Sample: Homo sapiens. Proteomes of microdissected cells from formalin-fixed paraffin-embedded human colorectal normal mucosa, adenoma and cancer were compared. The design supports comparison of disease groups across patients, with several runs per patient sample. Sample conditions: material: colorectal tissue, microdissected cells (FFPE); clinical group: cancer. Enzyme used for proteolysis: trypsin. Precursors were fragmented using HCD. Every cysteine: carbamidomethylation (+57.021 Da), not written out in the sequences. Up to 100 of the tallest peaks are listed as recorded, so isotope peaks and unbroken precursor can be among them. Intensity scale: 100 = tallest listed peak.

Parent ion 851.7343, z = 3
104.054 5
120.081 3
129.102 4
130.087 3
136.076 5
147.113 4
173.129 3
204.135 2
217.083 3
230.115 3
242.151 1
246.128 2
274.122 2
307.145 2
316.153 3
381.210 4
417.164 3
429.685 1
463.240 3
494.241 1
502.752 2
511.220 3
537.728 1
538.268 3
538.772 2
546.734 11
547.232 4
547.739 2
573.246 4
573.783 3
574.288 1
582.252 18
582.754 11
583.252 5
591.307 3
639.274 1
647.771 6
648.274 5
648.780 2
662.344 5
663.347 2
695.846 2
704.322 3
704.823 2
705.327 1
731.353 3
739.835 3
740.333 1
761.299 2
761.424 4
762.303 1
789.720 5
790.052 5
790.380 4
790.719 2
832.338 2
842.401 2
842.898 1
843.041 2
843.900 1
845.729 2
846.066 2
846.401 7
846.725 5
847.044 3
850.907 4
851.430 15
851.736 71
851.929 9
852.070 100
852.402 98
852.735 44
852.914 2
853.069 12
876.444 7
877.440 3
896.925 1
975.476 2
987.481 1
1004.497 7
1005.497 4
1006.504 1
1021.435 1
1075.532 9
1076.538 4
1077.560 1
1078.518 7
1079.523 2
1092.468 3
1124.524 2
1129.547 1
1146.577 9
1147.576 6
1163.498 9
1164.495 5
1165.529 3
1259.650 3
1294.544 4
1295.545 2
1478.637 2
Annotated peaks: imm(M) = 104.054, y1-H2O = 129.102, y1-NH3 = 130.087, imm(Y) = 136.076, y1 = 147.113, int(ES) = 217.083, int(AAM) = 274.122, y2 = 307.145, y6²⁺ = 381.210, b8²⁺ = 429.685, y3 = 463.240, y8-NH3²⁺ = 494.241, y8²⁺ = 502.752, b9²⁺ = 511.220, b10-H2O²⁺ = 537.728, y9²⁺ = 538.268, y9²⁺ M+1 = 538.772, b10²⁺ = 546.734, b10²⁺ M+1 = 547.232, b11-H2O²⁺ = 573.246, y10²⁺ = 573.783, y10²⁺ M+1 = 574.288, b11²⁺ = 582.252, b11²⁺ M+1 = 582.754, b11²⁺ M+2 = 583.252, y4 = 591.307, b12²⁺ = 647.771, b12²⁺ M+1 = 648.274, b12²⁺ M+2 = 648.780, y5 = 662.344, y5 M+1 = 663.347, y12²⁺ = 695.846, b13²⁺ = 704.322, b13²⁺ M+1 = 704.823, b13²⁺ M+2 = 705.327, b14²⁺ = 739.835, b14²⁺ M+1 = 740.333, b7 = 761.299, y6 = 761.424, b7 M+1 = 762.303, precursor-H2O³⁺ = 845.729, precursor-H2O³⁺ M+1 = 846.066, precursor-H2O³⁺ M+2 = 846.401, precursor³⁺ = 851.736, precursor³⁺ M+1 = 852.070, precursor³⁺ M+2 = 852.402, precursor³⁺ M+3 = 852.735, y7 = 876.444, y7 M+1 = 877.440, y18-NH3²⁺ = 975.476, y8-NH3 = 987.481, y8 = 1004.497, y8 M+1 = 1005.497, y8 M+2 = 1006.504, b9 = 1021.435, y9 = 1075.532, y9 M+1 = 1076.538, b10 = 1092.468, y10-NH3 = 1129.547, y10 = 1146.577, y10 M+1 = 1147.576, b11 = 1163.498, b11 M+1 = 1164.495, y11 = 1259.650, b12 = 1294.544, b12 M+1 = 1295.545, b14 = 1478.637
Peptide call: ADRDESSPYAAMLAAQDVAQRCK (0.99)
Modified residues: only the fixed ones
Molecular formula: C104H169N33O38S2
Theoretical neutral mass: 2552.1748 Da
Precursor mass error: +2.5 ppm
Bonds covered: 16 of 22
Protein's organism: Homo sapiens
Precursor neutral mass: 2552.181 Da